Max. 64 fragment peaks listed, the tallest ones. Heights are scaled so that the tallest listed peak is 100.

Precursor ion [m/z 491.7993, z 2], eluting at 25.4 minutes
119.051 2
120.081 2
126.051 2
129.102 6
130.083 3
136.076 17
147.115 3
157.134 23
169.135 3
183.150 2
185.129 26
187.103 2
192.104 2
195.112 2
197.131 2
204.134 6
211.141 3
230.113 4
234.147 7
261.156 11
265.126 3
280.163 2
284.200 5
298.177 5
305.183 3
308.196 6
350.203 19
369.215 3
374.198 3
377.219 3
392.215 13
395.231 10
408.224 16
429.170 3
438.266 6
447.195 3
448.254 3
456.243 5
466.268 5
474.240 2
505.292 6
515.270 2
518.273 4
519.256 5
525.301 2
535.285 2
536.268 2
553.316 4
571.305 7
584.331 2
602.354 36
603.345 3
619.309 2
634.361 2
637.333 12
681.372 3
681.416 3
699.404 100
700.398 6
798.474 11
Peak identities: [(147.115, "y1 +K"), (234.147, "y2 +S"), (305.183, "y3 +A"), (392.215, "y4 +S"), (505.292, "y5 +L"), (602.354, "y6 +P"), (699.404, "y7 +P"), (350.203, "y7 2+"), (798.474, "y8 +V"), (185.129, "b2 +AI"), (284.200, "b3 +V"), (129.102, "y1-H2O"), (374.198, "y4-H2O"), (584.331, "y6-H2O"), (157.134, "a2"), (169.135, "int. VP-CO"), (195.112, "int. PP"), (197.131, "int. VP"), (298.177, "int. PLS"), (308.196, "int. PPL"), (369.215, "int. PLSA"), (395.231, "int. PPLS"), (456.243, "int. PLSAS"), (466.268, "int. PPLSA")]
First choice: AIVPPLSASK
Match probability: 0.99
Modifications: none; Formula: C45H79N11O13; Mass error: -1.9 ppm; Share of listed intensity explained: 66%; Cleavages seen: 8 of 9; Neutral mass: 981.584 Da

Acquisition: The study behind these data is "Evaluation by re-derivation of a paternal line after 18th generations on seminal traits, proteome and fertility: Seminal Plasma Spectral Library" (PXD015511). Species of origin: Oryctolagus cuniculus. Pooled seminal plasma was resolved by 1D SDS-PAGE into 5 slices, in-gel trypsin digested, and analysed by nano-LC (C18, 30 min gradient) on a TripleTOF 5600 in data-dependent acquisition for a spectral library. Proteolysis was carried out with trypsin. Measured on TripleTOF 5600.